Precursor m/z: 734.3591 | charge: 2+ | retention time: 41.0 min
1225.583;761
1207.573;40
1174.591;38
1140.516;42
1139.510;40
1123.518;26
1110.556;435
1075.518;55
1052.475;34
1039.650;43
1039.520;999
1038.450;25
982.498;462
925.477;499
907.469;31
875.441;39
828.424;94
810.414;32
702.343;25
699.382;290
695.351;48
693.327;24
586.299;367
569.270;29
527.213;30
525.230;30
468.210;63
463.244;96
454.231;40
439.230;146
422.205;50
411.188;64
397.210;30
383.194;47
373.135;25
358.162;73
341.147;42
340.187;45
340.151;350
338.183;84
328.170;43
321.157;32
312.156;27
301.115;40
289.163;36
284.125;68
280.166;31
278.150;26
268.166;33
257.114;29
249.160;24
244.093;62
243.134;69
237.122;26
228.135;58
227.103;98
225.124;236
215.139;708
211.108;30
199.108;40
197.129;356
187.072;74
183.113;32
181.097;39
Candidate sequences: {"EIDAGGPEIFTYR": 0.99}
Chemical formula: C66H98N16O22
Monoisotopic mass: 1466.7042 Da
Mass error: -0.3 ppm
Matched intensity: 83%
Bonds covered: 10 of 12
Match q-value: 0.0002
Precursor neutral mass: 1466.704 Da
Stretches of unproven order: E1-I2, Y12-R13
Ion assignments: int(DA) 187.072, int(PE-CO) 199.108, a2 215.139, b2-H2O 225.124, int(PE) 227.103, b2 243.134, int(DAG) 244.093, int(GPE) 284.125, int(DAGG) 301.115, y2-NH3 321.157, y2 338.183, b3-H2O 340.151, int(PEI) 340.187, int(GGPE) 341.147, b3 358.162, int(GPEI) 397.210, b4-H2O 411.188, y3-NH3 422.205, y3 439.230, y7²⁺ 463.244, b5-H2O 468.210, b6-H2O 525.230, y4-NH3 569.270, y4 586.299, y5 699.382, y6-H2O 810.414, y6 828.424, y7-H2O 907.469, y7 925.477, y8 982.498, y9 1039.520, y10 1110.556, y11-H2O 1207.573, y11 1225.583

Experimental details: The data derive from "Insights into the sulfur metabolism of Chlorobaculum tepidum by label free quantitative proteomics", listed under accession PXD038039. Source organism: Chlorobaculum tepidum TLS. Experimental condition: material: extracellular sulfur globules; time: 40 hours post incubation. The peptides come from proteins digested with trypsin. Peptides were fragmented with HCD.